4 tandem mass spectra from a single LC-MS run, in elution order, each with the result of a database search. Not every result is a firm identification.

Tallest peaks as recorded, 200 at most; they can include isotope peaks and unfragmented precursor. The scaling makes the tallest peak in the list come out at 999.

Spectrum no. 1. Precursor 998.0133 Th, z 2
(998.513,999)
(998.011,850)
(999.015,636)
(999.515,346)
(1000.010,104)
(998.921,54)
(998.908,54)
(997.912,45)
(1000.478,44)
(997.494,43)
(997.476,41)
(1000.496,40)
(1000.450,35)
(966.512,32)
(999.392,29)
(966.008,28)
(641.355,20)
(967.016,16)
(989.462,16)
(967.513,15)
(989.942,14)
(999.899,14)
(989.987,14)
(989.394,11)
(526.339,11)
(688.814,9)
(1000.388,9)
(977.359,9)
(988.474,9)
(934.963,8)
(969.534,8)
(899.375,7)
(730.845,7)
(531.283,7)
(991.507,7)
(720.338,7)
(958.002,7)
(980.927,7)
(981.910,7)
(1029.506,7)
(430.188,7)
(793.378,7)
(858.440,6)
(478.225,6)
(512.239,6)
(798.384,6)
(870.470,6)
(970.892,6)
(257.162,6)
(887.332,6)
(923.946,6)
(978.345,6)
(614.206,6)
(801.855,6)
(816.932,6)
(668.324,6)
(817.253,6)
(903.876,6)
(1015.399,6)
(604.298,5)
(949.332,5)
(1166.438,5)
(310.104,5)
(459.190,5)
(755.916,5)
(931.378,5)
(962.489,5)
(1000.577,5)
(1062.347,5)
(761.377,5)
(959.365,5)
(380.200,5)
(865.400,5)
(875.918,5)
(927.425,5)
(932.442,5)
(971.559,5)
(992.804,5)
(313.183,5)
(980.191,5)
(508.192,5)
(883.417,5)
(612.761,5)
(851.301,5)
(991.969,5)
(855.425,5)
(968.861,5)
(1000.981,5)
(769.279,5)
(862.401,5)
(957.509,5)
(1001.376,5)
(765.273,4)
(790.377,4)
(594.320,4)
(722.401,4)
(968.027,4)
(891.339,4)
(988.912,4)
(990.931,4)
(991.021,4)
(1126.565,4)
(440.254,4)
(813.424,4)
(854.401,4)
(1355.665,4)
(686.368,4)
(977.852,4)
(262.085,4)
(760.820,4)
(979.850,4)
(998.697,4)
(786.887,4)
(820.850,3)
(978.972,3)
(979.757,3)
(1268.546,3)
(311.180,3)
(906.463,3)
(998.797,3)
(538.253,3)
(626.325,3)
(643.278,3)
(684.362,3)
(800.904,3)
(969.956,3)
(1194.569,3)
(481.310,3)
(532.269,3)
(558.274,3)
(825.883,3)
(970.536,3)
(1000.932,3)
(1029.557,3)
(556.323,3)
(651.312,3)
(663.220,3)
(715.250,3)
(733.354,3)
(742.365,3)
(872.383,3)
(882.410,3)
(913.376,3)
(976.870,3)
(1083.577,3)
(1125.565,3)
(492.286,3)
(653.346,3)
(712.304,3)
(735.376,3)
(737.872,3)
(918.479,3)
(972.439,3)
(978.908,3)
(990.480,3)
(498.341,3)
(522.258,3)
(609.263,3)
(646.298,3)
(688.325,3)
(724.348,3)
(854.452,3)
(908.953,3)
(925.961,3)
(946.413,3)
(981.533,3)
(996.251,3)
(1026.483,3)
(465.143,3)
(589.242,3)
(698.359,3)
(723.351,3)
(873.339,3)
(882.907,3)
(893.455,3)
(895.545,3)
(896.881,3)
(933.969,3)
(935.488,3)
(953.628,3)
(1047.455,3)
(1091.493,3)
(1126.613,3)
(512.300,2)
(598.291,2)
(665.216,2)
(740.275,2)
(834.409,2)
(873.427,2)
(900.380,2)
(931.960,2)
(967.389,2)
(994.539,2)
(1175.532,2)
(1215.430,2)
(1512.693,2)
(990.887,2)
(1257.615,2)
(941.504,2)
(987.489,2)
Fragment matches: {"522.258": "y4+", "1026.483": "y9+", "1125.565": "y10+ +V", "834.409": "y15++", "933.969": "y17++ +QA", "257.162": "b2+ +KQ", "526.339": "b5+ +AVV", "641.355": "b6+ +D", "870.470": "b8+ +QT", "969.534": "b9+ +V", "1083.577": "b11+ +GG", "858.440": "b16-H2O++", "498.341": "a5+", "998.011": "p++", "970.536": "b9+ iso1", "998.513": "p++ iso1"}
Peptide call: KQAVVDQTVGGINYLM[Oxidation]DK [90%]

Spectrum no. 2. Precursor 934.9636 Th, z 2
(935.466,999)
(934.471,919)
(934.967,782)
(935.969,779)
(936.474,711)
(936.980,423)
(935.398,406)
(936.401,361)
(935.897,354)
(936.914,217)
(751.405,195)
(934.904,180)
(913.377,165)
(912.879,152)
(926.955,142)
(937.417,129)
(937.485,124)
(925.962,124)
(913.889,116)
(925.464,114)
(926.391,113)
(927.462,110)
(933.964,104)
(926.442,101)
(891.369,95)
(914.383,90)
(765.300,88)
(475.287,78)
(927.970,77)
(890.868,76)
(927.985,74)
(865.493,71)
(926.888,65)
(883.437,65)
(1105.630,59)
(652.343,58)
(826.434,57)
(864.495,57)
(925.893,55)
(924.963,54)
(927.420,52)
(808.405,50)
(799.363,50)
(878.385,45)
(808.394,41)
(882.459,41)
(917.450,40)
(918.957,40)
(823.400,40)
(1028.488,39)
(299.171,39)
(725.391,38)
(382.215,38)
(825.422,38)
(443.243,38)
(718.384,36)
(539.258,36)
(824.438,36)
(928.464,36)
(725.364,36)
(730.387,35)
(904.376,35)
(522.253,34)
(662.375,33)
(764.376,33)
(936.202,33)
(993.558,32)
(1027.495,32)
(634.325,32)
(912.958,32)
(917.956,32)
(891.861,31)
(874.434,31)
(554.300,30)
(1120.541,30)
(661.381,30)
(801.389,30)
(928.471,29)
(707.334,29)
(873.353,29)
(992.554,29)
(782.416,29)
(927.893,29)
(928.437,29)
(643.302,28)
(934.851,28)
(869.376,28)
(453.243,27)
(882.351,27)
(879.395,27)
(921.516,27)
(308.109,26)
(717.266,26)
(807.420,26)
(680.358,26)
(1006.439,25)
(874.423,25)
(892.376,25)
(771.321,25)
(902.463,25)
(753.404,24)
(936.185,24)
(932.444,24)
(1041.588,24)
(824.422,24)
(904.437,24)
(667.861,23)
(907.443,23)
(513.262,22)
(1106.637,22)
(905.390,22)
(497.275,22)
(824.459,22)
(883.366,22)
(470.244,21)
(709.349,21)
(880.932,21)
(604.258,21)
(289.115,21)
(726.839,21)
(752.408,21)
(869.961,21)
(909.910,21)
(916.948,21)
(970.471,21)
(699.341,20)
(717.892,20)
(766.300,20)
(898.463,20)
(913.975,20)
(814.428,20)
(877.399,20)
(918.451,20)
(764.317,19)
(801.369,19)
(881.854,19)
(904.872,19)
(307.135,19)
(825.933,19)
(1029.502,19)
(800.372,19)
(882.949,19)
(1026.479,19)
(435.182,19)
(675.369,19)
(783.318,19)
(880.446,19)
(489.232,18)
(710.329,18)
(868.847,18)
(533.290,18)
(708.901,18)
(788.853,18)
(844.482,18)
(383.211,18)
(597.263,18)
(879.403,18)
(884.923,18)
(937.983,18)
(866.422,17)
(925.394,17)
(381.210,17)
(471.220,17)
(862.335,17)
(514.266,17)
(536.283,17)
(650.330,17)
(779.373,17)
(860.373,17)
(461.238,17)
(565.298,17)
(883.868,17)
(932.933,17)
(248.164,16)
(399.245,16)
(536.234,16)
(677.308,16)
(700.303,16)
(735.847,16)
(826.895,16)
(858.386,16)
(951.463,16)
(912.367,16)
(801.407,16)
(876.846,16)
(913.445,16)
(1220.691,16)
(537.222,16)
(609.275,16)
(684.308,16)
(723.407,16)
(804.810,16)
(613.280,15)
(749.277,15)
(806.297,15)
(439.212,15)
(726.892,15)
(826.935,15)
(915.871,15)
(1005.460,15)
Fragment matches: {"435.182": "y4+", "536.234": "y5+ +T", "764.317": "y7+ +NN", "877.399": "y8+ +I", "1005.460": "y10+ +GA", "539.258": "b5+", "652.343": "b6+ +I", "751.405": "b7+ +V", "864.495": "b8+ +L", "921.516": "b9+ +G", "992.554": "b10+ +A", "1105.630": "b11+ +I", "717.892": "b14++ +NNT", "825.422": "b16++ +QS", "882.459": "b17++ +N", "289.115": "y3-H2O+", "860.373": "y8-NH3+", "882.949": "y17-NH3++", "634.325": "b6-H2O+", "752.408": "b7+ iso1", "993.558": "b10+ iso1", "1106.637": "b11+ iso1"}
Peptide call: SNHVTIVLGAINNTQSNS [90%]

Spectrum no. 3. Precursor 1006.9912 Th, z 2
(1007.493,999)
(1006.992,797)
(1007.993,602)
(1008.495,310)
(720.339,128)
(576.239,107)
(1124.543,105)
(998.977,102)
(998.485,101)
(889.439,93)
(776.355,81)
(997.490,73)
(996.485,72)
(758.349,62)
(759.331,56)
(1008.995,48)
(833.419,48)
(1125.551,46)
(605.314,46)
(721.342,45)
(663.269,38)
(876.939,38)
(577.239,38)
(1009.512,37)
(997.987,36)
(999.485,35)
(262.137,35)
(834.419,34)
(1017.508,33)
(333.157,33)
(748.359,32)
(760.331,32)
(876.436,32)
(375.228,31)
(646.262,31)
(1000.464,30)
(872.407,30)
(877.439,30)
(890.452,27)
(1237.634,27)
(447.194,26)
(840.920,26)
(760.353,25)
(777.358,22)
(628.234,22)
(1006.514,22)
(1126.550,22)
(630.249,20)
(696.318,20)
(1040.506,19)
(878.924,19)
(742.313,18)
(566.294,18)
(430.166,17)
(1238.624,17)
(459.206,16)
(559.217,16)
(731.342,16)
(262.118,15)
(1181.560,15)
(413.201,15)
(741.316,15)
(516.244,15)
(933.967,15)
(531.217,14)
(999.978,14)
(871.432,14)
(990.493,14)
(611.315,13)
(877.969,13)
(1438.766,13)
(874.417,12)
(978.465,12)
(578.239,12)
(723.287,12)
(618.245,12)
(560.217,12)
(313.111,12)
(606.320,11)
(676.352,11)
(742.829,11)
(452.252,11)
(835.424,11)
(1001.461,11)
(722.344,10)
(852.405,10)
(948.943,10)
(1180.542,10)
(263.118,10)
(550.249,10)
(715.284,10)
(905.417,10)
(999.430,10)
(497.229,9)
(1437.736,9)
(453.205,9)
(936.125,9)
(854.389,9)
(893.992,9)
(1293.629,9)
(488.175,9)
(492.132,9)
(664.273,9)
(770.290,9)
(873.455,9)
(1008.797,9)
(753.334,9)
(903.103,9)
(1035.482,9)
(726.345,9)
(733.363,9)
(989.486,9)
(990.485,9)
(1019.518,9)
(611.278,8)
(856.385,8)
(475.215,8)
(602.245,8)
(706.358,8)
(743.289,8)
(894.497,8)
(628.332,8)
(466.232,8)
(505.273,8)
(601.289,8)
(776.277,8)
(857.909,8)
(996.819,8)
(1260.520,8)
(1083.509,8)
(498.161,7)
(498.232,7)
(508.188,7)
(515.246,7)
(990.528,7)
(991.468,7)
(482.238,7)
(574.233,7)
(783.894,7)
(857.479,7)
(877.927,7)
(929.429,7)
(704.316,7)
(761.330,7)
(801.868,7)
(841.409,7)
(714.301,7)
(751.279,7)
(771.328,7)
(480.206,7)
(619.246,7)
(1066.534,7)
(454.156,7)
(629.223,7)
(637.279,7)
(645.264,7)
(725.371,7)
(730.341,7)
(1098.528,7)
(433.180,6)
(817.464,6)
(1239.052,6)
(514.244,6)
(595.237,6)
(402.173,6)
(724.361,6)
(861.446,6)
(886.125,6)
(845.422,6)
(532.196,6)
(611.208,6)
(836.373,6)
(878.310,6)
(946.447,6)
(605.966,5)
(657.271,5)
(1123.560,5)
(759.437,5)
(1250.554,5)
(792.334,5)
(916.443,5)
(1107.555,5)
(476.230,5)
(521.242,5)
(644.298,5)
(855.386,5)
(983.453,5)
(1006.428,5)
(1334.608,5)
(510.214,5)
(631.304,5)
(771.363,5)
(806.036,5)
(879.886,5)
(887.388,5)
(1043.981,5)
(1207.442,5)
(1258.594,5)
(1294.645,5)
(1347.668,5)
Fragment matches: {"262.137": "y2+ +DK", "375.228": "y3+ +I", "605.314": "y5+ +TE", "720.339": "y6+ +D", "833.419": "y7+ +I", "996.485": "y8+ +Y", "1124.543": "y9+ +Q", "1237.634": "y10+ +I", "1437.736": "y12+ +SL", "783.894": "y13++ +E", "840.920": "y14++ +N", "876.436": "y15++ +A", "262.118": "b2+ +FN", "333.157": "b3+ +A", "447.194": "b4+ +N", "576.239": "b5+ +E", "663.269": "b6+ +S", "776.355": "b7+ +L", "889.439": "b8+ +I", "1017.508": "b9+ +Q", "1180.542": "b10+ +Y", "1293.629": "b11+ +I", "978.465": "y8-H2O+", "430.166": "b4-NH3+", "559.217": "b5-NH3+", "645.264": "b6-H2O+", "758.349": "b7-H2O+", "759.331": "b7-NH3+", "871.432": "b8-H2O+", "872.407": "b8-NH3+", "1000.464": "b9-NH3+", "748.359": "a7+", "861.446": "a8+", "998.485": "p-NH3++", "1006.992": "p++", "459.206": "IDTE internal", "560.217": "b5-NH3+ iso1", "577.239": "b5+ iso1", "578.239": "b5+ iso2", "606.320": "y5+ iso1", "664.273": "b6+ iso1", "721.342": "y6+ iso1", "722.344": "y6+ iso2", "760.331": "b7-NH3+ iso1", "761.330": "b7-NH3+ iso2", "777.358": "b7+ iso1", "834.419": "y7+ iso1", "835.424": "y7+ iso2", "876.939": "y15++ iso1", "877.439": "y15++ iso2", "997.490": "y8+ iso1", "1001.461": "b9-NH3+ iso1", "1007.493": "p++ iso1", "1007.993": "p++ iso2", "1008.495": "p++ iso3", "1125.551": "y9+ iso1", "1126.550": "y9+ iso2"}
Peptide call: FNANESLIQYIDTEIDK [50%]; else FNANESLIQYIDTELDK [50%]
I/L variants: identical fragment masses.

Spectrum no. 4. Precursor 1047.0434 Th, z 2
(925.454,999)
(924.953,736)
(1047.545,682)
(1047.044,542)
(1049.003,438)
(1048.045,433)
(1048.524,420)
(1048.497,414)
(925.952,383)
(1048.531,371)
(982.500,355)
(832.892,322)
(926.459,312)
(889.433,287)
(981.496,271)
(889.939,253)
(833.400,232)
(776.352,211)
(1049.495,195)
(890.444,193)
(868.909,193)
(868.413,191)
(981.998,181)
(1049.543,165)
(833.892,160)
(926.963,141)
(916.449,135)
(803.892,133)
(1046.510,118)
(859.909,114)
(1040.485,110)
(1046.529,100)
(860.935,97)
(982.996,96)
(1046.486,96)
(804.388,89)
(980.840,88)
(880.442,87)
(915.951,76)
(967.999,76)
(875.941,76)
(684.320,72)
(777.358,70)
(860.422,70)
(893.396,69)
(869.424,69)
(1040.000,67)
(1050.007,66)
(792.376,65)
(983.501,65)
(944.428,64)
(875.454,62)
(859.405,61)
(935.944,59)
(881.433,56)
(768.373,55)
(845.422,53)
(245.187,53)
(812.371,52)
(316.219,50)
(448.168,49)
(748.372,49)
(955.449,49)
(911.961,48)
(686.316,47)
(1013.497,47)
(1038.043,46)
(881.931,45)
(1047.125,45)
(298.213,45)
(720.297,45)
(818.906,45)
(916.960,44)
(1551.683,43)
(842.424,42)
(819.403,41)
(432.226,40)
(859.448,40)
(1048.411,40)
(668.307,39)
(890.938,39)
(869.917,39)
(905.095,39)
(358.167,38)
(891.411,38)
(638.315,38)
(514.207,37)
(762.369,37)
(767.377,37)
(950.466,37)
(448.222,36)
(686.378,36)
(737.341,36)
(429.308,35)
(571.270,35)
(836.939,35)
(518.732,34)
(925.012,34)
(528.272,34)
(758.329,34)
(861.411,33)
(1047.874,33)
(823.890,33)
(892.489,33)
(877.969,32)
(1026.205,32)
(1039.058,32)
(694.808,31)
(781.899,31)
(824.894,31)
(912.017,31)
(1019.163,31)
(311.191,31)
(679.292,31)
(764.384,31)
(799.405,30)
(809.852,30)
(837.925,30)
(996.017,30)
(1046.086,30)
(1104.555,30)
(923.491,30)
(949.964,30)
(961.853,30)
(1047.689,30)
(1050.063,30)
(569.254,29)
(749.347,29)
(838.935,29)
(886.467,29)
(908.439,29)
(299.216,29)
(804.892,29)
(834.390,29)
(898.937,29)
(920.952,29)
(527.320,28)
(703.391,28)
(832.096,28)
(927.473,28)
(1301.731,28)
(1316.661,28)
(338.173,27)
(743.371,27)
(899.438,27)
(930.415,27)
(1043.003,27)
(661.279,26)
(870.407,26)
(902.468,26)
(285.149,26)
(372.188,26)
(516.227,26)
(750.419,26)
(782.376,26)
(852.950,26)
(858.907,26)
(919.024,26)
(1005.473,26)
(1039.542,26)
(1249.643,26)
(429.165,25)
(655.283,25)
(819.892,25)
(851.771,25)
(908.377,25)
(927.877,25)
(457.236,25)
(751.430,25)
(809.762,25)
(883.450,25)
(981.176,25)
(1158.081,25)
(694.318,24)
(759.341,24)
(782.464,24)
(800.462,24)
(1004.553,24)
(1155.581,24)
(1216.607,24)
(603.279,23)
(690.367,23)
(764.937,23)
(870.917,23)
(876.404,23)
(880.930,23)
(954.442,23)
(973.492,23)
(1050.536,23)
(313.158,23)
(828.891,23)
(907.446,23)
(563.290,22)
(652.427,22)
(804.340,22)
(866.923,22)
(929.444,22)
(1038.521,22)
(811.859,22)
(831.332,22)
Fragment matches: {"245.187": "y2+ +II", "316.219": "y3+ +A", "429.308": "y4+ +L", "516.227": "b5+", "679.292": "b6+ +Y", "792.376": "b7+ +L", "1551.683": "b13+", "776.352": "b13++", "832.892": "b14++ +I", "889.433": "b15++ +L", "924.953": "b16++ +A", "981.496": "b17++ +I", "298.213": "y3-H2O+", "661.279": "b6-H2O+", "823.890": "b14-H2O++", "880.442": "b15-H2O++", "880.930": "b15-NH3++", "915.951": "b16-H2O++", "916.449": "b16-NH3++", "764.384": "a7+", "1038.043": "p-H2O++", "1038.521": "p-NH3++", "1047.044": "p++", "833.400": "b14++ iso1", "889.939": "b15++ iso1", "890.444": "b15++ iso2", "890.938": "b15++ iso3", "925.454": "b16++ iso1", "925.952": "b16++ iso2", "926.459": "b16++ iso3", "981.998": "b17++ iso1", "982.500": "b17++ iso2", "982.996": "b17++ iso3", "1047.545": "p++ iso1", "1048.045": "p++ iso2"}
Peptide call: LEGTDYLIMREDDILAII [90%]

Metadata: organism=Flavobacterium sp. F52. Recorded for this sample: material: whole cells; medium: minimal A medium with glucose. Peptides were produced with trypsin as the protease. Mass spectrometer used: Orbitrap Fusion.